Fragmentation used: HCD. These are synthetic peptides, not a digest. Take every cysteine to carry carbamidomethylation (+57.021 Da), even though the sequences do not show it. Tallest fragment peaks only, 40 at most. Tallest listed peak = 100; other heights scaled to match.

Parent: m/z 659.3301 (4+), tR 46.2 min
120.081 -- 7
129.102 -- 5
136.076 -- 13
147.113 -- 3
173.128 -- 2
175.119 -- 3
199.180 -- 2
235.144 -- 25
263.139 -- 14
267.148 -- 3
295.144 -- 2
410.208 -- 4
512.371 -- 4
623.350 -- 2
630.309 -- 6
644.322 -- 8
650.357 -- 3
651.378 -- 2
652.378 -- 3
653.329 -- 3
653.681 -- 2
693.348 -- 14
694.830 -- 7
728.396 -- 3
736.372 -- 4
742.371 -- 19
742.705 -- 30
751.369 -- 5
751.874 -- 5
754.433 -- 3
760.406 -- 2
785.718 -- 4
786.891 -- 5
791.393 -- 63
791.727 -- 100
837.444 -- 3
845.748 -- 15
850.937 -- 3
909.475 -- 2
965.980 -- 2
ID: VYFFFTEKALEAENNAHAIYTR [near certain]
Elemental formula: C123H176N30O35
Residues whose order the peaks leave open: T6-E7, A12-A16, A18-T21
Identified fragments: 791.727 is y20³⁺+i; 791.393 is y20³⁺; 742.705 is y19³⁺+i; 235.144 is a2; 742.371 is y19³⁺; 845.748 is y21³⁺; 693.348 is y18³⁺; 263.139 is b2; 136.076 is Imm-Y; 644.322 is y17³⁺; 694.830 is y12²⁺; 120.081 is Imm-F; 630.309 is y11²⁺; 786.891 is y14²⁺; 751.874 is y13²⁺+i; 751.369 is y13²⁺; 410.208 is b3; 267.148 is int(FF-CO); 175.119 is y1; 850.937 is y15²⁺; 623.350 is y5; 965.980 is y17²⁺; 760.406 is y6; 295.144 is int(FF)